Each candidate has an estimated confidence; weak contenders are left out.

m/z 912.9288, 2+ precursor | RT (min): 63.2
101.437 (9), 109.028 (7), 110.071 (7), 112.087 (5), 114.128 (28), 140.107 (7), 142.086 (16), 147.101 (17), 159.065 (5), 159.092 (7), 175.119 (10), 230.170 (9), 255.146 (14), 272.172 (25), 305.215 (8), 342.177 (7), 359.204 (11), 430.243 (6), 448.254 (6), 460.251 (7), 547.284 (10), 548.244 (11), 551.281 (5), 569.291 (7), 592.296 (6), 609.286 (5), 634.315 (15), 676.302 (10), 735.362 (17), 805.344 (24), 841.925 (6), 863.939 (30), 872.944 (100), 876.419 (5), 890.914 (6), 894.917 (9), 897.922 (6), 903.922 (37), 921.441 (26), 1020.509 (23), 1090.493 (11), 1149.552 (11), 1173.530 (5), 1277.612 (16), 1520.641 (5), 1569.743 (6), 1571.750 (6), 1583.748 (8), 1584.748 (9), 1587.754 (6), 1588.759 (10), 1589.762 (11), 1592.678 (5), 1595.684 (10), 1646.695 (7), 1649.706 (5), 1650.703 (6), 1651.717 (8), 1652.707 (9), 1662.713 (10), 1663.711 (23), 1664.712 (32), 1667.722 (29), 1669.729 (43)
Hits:
1. [TMTpro]-Y[Phospho]QEVWTSSTSPR, high, 99%
Mods: a TMTpro tag on the N-terminus and phosphorylation on Y1 | Chemical formula: C71[13C]7H119N18[15N]2O28P | Monoisotopic mass: 1823.8416 Da | Matched intensity: 39% | Protein match: Inactive tyrosine-protein kinase PEAK1 (PEAK1, Q9H792)
Peaks accounted for: 112.087: immonium R-NH3, 159.092: immonium W, 175.119: y1, 255.146: y2-NH3, 272.172: y2, 305.215: intact tag, 342.177: y3-NH3, 359.204: y3, 460.251: y4, 547.284: y5, 548.244: b1, 634.315: y6, 676.302: b2, 735.362: y7, 805.344: b3, 863.939: precursor-H3PO4++, 903.922: precursor-H2O++, 921.441: y8, 1020.509: y9, 1090.493: b5, 1149.552: y10, 1173.530: b6-H2O, 1277.612: y11

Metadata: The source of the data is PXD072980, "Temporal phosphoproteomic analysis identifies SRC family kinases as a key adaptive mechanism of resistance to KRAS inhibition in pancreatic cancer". The origin of the sample is Homo sapiens. Protein digestion was performed with trypsin. Fragmentation by HCD; spectra measured on Orbitrap Exploris 480.